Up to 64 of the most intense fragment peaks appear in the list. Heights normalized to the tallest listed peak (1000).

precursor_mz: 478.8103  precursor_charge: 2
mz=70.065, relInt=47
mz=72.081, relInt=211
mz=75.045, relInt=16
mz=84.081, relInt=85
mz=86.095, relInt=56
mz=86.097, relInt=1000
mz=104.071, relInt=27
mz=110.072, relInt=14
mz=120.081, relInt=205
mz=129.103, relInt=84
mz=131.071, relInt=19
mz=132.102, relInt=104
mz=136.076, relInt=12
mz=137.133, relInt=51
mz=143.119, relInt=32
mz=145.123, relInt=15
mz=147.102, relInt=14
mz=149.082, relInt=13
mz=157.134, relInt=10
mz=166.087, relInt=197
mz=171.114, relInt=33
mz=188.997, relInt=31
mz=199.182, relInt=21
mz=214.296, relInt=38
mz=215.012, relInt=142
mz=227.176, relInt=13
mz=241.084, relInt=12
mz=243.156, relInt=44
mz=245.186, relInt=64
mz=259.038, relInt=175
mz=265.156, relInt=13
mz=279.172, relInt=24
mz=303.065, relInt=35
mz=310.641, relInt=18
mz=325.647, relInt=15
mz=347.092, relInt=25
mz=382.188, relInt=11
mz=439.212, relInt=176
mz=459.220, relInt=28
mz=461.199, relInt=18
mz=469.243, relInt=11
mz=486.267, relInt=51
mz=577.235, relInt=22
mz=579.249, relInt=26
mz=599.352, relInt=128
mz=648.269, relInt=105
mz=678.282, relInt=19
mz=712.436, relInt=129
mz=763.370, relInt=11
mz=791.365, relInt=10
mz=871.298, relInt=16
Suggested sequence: KAASQILIL [99%]
Modified residues: none
Monoisotopic mass: 955.6066 Da
Intensity explained: 43%
Backbone bonds with an ion: 4 of 8
Protein's organism: Homo sapiens
Measured neutral mass: 955.606 Da
Order not shown by the fragments: K1-Q5
Marked peaks:
y1 132.102
y2 245.186
b5 486.267
b6 599.352
b7 712.436
y2-H2O 227.176
b5-NH3 469.243
Imm-K-NH3 84.081
Imm-L/I 86.097

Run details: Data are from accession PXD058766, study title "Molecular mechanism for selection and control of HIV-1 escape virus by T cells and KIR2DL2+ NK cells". Species listed for the study: Homo sapiens and Human immunodeficiency virus 1. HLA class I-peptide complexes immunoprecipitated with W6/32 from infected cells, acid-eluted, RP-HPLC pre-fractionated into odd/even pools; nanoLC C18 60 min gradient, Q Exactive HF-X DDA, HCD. Sample details: strain: CD4.221-C*12:02; material: B lymphoblastoid cells; treatment: HIV-1 NL4-3 PolV472A infection; genotype: virus Pol V472A mutant; time: 3 days post infection; extract: HLA class I peptides (W6/32 immunoprecipitation); fraction: odd fraction pool. Protease: none.